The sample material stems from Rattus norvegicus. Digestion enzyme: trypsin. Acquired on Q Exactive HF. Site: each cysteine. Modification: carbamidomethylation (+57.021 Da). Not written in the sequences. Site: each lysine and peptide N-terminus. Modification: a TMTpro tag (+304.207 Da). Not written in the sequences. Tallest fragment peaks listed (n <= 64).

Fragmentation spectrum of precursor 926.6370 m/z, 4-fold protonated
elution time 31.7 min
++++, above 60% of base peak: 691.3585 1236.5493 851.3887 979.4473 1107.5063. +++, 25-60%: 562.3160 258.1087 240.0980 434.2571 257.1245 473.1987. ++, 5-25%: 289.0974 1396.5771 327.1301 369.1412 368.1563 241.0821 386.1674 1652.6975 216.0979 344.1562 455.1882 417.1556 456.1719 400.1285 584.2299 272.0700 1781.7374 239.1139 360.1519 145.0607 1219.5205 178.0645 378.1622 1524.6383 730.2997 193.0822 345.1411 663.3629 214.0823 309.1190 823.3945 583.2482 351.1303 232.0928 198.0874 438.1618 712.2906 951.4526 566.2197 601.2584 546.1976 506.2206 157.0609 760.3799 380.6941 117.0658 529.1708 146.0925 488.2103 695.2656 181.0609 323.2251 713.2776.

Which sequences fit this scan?
- EQECQQECQQESQQESQQESQQEQQGSS (almost certain, 99%)

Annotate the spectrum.
117.0658 internal GS-CO | 145.0607 internal GS | 193.0822 y2 | 198.0874 internal SQ-H2O | 216.0979 internal SQ | 232.0928 y3-H2O | 240.0980 internal QE-H2O | 257.1245 internal QQ | 258.1087 internal QE | 289.0974 internal CQ | 327.1301 internal QES-H2O | 344.1562 internal SQQ | 345.1411 internal QES | 360.1519 y4-H2O | 368.1563 internal QQE-H2O | 378.1622 y4 | 386.1674 internal QQE | 417.1556 internal CQQ | 434.2571 b1 | 473.1987 internal QQES | 488.2103 y5-H2O | 506.2206 y5 | 546.1976 internal QECQ | 562.3160 b2 | 663.3629 a3 | 691.3585 b3 | 823.3945 a4 | 851.3887 b4 | 951.4526 a5 | 979.4473 b5 | 1107.5063 b6 | 1219.5205 b7-NH3 | 1236.5493 b7 | 1396.5771 b8 | 1524.6383 b9 | 1652.6975 b10 | 1781.7374 b11